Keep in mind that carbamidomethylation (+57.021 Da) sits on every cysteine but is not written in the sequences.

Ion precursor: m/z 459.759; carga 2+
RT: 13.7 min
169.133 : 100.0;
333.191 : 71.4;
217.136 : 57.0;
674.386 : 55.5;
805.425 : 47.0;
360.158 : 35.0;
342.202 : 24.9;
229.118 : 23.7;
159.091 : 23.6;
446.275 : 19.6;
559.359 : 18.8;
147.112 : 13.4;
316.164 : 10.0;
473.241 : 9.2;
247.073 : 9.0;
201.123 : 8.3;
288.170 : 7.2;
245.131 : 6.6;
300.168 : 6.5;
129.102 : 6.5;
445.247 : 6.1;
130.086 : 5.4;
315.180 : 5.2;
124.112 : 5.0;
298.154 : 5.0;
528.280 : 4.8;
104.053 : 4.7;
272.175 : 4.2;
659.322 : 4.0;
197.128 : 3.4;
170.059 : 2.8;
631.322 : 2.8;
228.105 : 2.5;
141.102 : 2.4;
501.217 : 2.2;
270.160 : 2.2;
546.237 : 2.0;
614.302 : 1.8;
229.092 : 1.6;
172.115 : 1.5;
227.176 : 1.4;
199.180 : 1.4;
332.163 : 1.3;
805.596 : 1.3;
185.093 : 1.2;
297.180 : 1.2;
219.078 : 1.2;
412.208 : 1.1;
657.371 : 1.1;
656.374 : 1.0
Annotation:
147.11	y1 +K
333.19	y2 +W
446.28	y3 +L
559.36	y4 +L
674.39	y5 +D
805.43	y6 +M
245.13	b2 +LM
360.16	b3 +D
473.24	b4 +L
129.10	y1-H2O
130.09	y1-NH3
315.18	y2-H2O
316.16	y2-NH3
656.37	y5-H2O
217.14	a2
332.16	a3
445.25	a4
199.18	internal LL-CO
201.12	internal DL-CO
219.08	internal MD-CO
227.18	internal LL
229.12	internal DL
247.07	internal MD
272.18	internal LW-CO
300.17	internal LW
342.20	internal DLL
528.28	internal DLLW
104.05	M immonium
159.09	W immonium
Top candidate: LMDLLWK
P(correct): 80%
Other possibilities: LMDILWK (confidence 20%)
I/L variants: identical fragment masses.
Measured neutral mass: 917.503 Da

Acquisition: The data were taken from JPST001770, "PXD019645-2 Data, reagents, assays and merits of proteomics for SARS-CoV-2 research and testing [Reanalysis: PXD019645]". Protein digestion was performed with trypsin. Acquisition instrument: Orbitrap Fusion Lumos.